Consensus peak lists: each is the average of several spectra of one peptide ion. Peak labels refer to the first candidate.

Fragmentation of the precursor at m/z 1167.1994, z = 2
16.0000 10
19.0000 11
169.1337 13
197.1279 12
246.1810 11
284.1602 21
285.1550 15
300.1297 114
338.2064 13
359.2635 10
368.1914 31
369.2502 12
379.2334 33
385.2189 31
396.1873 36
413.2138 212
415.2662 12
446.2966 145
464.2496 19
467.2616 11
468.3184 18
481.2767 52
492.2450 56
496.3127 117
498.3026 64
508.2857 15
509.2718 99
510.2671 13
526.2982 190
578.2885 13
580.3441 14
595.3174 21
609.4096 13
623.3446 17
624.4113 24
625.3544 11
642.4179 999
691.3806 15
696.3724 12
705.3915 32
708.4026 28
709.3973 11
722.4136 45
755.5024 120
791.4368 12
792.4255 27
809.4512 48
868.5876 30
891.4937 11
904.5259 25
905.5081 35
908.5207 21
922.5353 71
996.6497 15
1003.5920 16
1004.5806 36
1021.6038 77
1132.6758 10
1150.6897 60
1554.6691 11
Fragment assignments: internal PV-CO = 169.13 | internal PV = 197.13 | y2 = 246.18 | internal PVS = 284.16 | internal GNQ = 300.13 | b3-NH3 = 338.21 | y3 = 359.26 | internal GNQL = 413.21 | y4 = 446.30 | b4 = 468.32 | internal PVSLV = 496.31 | y6-H2O = 624.41 | y6 = 642.42 | b7-H2O = 722.41 | y7 = 755.50 | y8 = 868.59 | y9 = 996.65 | y11-NH3 = 1150.69
Match: LLQLSQGQAVKGNQLLPVSLVK - 0.90
Mods: none
Elemental formula: C105H185N29O30
Bond coverage: 8 of 21
Order taken from the database: L1-L4, S5-N13, P17-V18, V21-K22

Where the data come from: Derived from Escherichia coli. Fragmentation was done with HCD.